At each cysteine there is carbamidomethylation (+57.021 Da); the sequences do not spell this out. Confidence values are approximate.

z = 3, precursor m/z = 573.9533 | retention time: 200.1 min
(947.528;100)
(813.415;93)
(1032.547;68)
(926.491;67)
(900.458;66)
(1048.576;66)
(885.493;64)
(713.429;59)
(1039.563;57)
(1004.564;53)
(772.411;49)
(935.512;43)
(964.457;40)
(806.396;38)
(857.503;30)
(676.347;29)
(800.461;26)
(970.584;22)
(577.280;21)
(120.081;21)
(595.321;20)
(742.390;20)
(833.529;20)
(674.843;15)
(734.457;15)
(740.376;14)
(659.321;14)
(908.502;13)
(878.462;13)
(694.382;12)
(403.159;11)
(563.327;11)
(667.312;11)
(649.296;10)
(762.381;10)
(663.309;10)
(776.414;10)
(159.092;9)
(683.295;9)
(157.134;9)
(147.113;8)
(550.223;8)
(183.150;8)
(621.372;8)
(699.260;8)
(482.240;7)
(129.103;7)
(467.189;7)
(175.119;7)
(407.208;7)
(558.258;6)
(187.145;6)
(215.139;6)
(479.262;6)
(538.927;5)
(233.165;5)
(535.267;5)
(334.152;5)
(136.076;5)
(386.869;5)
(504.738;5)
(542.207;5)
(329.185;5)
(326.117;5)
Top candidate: MSEWFLLHVDDTVK (0.90)
Mods: none
Calculated monoisotopic mass: 1718.8338 Da
Error: +2.5 ppm
Bonds covered: 6 of 13
Observed mass: 1718.838 Da
Ion assignments:
- imm. F, 120.081
- y1-18, 129.103
- y1, 147.113
- imm. W, 159.092
- internal-SEW, 403.159
- y7(2+), 407.208
- internal-HVDD, 467.189
- y5, 577.280
- y6-17, 659.321
- y6, 676.347
- y12-18(2+), 742.390
- y7, 813.415
- y8, 926.491
- y9, 1039.563

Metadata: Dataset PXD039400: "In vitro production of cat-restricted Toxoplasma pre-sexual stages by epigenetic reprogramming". The study covers Homo sapiens and Toxoplasma gondii RH. Recorded for this sample: strain: RH AP2XII-1 mAID / AP2XI-2 mAID; material: infected human foreskin fibroblast cells; genotype: AP2XII-1 and AP2XI-2 conditional double knockdown (auxin-inducible degron); treatment: indole-3-acetic acid (AP2 depletion); time: 48 h; medium: DMEM with 10% fetal bovine serum. Digestion protease: trypsin. The data come from Q Exactive HF.